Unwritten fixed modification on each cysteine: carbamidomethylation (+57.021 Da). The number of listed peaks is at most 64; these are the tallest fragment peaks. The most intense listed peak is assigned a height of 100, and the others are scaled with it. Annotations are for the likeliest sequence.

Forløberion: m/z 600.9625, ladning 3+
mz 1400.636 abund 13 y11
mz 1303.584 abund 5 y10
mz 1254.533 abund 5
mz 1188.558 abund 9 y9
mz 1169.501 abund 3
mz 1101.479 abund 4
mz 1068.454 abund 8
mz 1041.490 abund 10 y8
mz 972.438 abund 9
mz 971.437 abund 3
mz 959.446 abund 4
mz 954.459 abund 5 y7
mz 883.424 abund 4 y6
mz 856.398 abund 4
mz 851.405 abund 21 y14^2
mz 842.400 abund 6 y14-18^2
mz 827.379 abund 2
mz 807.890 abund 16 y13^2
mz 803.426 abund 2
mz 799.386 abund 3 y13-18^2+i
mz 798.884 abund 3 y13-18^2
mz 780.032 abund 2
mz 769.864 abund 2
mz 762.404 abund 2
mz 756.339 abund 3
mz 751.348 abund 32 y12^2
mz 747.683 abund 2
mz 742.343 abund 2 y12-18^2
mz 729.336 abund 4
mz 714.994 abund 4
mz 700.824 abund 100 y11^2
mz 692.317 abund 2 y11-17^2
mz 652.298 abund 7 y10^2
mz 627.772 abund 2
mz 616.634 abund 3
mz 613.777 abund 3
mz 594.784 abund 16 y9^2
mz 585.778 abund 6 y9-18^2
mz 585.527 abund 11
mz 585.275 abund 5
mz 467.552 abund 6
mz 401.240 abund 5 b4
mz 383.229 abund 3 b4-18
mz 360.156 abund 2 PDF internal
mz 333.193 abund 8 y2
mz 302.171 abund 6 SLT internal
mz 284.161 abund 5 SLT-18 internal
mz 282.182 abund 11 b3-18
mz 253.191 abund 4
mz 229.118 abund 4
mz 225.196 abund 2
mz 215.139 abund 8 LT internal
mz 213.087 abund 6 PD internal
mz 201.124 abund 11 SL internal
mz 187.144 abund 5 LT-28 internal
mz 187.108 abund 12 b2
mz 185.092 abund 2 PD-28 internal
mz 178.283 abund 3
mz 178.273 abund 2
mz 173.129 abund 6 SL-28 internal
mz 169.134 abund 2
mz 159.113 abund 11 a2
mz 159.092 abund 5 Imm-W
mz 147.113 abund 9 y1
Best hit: VSLTPDFSACRAYWK
How sure: near certain
PTMs: only the fixed ones | Theoretical neutral mass: 1799.8665 Da | Error: -0.5 ppm | Backbone bonds with an ion: 11 of 14 | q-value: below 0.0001 | Source protein: Putative ribosome-binding factor A, mitochondrial (RBFA, Q8N0V3) | Position in protein: 127-141 | Order not fixed by the main ion series: C10-Y13

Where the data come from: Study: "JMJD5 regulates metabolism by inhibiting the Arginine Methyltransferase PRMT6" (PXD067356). Species in the dataset: Homo sapiens and Mus musculus. Protease: trypsin. These are HCD spectra acquired on Orbitrap Fusion Lumos.